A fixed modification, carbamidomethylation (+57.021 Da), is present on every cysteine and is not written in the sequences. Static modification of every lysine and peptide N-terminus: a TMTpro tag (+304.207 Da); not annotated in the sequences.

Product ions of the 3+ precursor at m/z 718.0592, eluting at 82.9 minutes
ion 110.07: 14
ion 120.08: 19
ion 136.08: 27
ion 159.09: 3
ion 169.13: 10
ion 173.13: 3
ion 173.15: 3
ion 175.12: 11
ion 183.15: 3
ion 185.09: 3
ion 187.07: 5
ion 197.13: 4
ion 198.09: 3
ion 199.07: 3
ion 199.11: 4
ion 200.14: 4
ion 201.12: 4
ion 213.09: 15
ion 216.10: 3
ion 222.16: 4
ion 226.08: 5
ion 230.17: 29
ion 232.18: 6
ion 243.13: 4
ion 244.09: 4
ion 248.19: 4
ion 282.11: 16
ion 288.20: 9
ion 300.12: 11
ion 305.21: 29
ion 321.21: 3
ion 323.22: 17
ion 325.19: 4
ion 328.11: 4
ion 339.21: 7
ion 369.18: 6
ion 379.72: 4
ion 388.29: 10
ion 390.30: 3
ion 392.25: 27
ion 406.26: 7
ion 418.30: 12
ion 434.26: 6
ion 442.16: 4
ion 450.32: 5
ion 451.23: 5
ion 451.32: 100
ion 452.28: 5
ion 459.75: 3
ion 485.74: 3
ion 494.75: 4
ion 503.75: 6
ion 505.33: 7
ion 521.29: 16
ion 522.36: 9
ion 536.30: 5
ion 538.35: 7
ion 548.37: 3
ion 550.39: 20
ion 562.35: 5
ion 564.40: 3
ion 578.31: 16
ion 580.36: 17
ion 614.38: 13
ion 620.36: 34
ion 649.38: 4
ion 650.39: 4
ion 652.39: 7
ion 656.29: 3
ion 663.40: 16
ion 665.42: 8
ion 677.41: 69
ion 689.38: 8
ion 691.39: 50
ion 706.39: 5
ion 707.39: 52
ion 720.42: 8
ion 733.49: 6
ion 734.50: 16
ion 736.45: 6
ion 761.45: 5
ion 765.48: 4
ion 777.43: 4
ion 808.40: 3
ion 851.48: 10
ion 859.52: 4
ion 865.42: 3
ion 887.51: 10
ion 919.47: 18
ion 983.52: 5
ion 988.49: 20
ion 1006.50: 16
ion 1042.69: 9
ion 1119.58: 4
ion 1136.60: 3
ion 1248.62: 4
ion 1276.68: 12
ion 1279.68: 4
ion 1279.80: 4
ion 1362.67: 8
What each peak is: {"DSP-H2O internal": 282.11, "DSP internal": 300.12, "intact tag": 305.21, "NIP internal": 325.19, "y3²⁺": 339.21, "b1": 392.25, "y1": 451.32, "b2": 505.33, "y2-H2O": 562.35, "y2": 580.36, "b3": 620.36, "PDSLEN internal": 656.29, "y3": 677.41, "b4-H2O": 689.38, "b4": 707.39, "y5-NH3": 887.51, "b6": 919.47, "b7-H2O": 988.49, "b7": 1006.50, "b8": 1119.58, "b9": 1248.62, "b10": 1362.67}
Matches:
#1 SIDSPDSLENIPEK, probability 99%
Calculated mass: 2151.1556 Da
Precursor error: +0.1 ppm
Matched intensity: 44%
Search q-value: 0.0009
Neutral mass: 2151.156 Da
Specificity: one end was not made by the enzyme
Order taken from the database: P5-D6

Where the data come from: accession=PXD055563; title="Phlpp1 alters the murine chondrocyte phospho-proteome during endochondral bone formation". Sample organism: Mus musculus. Conditions of this sample: material: chondrocytes; extract: total protein (unenriched); fraction: 05. Proteins were proteolysed with trypsin. Acquired on Orbitrap Fusion Lumos.